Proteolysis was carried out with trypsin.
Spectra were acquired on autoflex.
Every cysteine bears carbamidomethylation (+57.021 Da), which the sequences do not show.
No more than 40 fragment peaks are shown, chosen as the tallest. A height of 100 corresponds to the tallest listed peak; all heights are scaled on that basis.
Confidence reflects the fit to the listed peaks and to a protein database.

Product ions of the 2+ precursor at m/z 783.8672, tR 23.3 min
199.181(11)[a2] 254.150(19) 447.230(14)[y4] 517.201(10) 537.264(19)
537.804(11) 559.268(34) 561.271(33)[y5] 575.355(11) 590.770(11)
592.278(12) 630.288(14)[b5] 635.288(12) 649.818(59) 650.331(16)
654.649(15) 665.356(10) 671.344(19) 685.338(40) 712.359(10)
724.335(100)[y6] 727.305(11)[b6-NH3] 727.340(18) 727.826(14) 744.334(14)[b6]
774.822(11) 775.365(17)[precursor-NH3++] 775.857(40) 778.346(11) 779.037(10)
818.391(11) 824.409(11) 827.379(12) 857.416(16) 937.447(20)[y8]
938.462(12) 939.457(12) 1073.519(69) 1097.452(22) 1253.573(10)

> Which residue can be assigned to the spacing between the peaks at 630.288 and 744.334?
Gap: 114.046 | Match: asparagine (N) | Residue mass: 114.043

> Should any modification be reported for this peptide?
No reportable modification.

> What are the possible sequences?
1) ILDQCNVYNSGQR, probability 99%

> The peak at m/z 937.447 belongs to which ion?
Ion y8 is the peak at m/z 937.447: the last 8 residues (NVYNSGQR), charge 1+.

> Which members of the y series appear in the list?
y4, y5, y6 and y8.

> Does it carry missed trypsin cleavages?
No missed cleavages.